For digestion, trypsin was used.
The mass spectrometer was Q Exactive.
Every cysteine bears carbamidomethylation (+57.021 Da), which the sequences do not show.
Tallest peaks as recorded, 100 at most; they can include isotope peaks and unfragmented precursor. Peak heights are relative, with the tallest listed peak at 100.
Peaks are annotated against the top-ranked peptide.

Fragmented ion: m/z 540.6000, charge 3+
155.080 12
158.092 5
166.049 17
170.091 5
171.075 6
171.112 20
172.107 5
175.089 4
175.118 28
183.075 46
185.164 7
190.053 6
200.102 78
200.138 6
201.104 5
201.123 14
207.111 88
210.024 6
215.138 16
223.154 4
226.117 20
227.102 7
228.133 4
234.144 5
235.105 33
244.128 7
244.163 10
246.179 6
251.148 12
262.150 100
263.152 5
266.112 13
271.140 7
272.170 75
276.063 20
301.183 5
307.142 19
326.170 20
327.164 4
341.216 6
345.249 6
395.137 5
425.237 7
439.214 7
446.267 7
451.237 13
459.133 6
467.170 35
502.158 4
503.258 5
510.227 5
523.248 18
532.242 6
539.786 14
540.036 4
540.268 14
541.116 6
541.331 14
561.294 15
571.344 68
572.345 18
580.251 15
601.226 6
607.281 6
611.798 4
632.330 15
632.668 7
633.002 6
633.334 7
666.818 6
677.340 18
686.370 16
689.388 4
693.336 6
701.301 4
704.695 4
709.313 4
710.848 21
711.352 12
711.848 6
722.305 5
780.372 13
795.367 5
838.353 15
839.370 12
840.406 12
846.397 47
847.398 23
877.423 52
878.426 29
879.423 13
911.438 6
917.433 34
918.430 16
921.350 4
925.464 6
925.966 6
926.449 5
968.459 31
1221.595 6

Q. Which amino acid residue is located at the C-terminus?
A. The residue is lysine (K).

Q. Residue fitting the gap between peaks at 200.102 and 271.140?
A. With a residue mass of 71.037, alanine (A) matches the gap of 71.038.

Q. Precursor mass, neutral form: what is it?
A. Subtract 1.00728 from the m/z and multiply the result by 3: 1618.778 Da.

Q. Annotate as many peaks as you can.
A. 307.142: y2 +CK, 467.170: y3 +C, 580.251: y4 +I, 693.336: y5 +L, 780.372: y6 +S, 877.423: y7 +P, 439.214: y7²⁺, 503.258: y8²⁺ +K, 1221.595: y10 +TD, 710.848: y12²⁺ +AQ, 200.102: b2 +AQ, 271.140: b3 +A, 840.406: b8, 666.818: y11-NH3²⁺, 183.075: b2-NH3, 172.107: a2, 201.104: b2 13C, 711.352: y12²⁺ 13C, 711.848: y12²⁺ 13C2, 878.426: y7 13C, 879.423: y7 13C2

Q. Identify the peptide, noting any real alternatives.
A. AQAQTDKPSLICCK 99%